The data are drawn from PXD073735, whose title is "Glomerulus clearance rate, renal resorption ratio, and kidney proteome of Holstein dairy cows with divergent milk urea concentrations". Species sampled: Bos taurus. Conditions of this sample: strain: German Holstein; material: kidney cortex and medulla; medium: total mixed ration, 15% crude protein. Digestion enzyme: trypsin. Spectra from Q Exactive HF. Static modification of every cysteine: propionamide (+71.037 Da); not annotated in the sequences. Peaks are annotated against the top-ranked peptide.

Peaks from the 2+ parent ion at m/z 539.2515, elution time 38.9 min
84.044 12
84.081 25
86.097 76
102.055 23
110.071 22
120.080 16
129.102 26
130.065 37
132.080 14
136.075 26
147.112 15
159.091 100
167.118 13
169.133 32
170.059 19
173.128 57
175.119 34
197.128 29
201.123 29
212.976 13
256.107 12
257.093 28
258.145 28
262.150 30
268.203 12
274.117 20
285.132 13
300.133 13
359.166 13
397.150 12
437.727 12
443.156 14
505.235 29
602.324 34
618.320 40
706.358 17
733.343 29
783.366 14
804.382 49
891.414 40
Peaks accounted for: [(175.119, "y(1) +R"), (262.150, "y(2) +S"), (505.235, "y(4) +NE"), (618.320, "y(5) +L"), (733.343, "y(6) +D"), (804.382, "y(7) +A"), (891.414, "y(8) +S"), (274.117, "b(2) +WS"), (256.107, "b(2)-H2O"), (84.044, "E-H2O immonium"), (86.097, "L/I immonium"), (102.055, "E immonium"), (159.091, "W immonium")]
Top hit: WSADLNESR
Confidence: 0.99
Could also be: none close
PTMs: none
Theoretical neutral mass: 1076.4887 Da
Error: -0.2 ppm
Explained intensity: 46%
Backbone bonds with an ion: 7 of 8
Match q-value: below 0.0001
From protein: Patatin like phospholipase domain containing 6 (PNPLA6, F1MJZ8)
Species: Bos taurus
Residues the ladder does not order: N6-E7